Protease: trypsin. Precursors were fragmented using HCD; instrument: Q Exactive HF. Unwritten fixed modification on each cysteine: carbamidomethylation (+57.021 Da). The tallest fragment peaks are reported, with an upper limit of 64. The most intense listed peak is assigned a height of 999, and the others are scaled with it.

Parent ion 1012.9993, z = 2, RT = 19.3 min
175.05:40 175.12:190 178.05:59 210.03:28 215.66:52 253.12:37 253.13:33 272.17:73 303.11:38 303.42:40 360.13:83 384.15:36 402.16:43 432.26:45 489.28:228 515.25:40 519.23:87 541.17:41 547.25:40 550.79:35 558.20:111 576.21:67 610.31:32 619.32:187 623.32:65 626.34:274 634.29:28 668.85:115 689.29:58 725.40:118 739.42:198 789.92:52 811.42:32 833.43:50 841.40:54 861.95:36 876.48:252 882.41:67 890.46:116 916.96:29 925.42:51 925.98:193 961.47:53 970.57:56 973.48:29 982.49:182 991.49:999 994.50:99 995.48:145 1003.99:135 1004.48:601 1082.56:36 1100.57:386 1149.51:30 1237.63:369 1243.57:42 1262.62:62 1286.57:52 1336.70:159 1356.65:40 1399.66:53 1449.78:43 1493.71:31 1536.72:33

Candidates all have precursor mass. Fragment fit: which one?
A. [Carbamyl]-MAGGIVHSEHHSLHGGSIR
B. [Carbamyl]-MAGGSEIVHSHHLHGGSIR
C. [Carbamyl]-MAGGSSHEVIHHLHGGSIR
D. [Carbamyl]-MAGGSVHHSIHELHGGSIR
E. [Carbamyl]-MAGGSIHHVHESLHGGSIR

It is B, [Carbamyl]-MAGGSEIVHSHHLHGGSIR. b and y ions matched to peaks: 18 for A, 29 for B, 18 for C, 16 for D and 16 for E.

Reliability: very likely
Annotation:
175.05 b(1)
175.12 y(1)
303.11 b(3)
360.13 b(4)
432.26 y(4)
489.28 y(5)
550.79 y(10)^2+
558.20 b(6)-H2O
576.21 b(6)
610.31 y(11)-H2O^2+
619.32 y(11)^2+
626.34 y(6)
668.85 y(12)^2+
689.29 b(7)
725.40 y(13)^2+
739.42 y(7)
789.92 y(14)^2+
833.43 y(15)^2+
861.95 y(16)^2+
876.48 y(8)
890.46 y(17)^2+
916.96 y(18)-H2O^2+
925.42 b(9)
925.98 y(18)^2+
1003.99 precursor-H2O^2+
1004.48 precursor-NH3^2+
1082.56 y(10)-H2O
1100.57 y(10)
1149.51 b(11)
1237.63 y(11)
1286.57 b(12)
1336.70 y(12)
1399.66 b(13)
1449.78 y(13)
1536.72 b(14)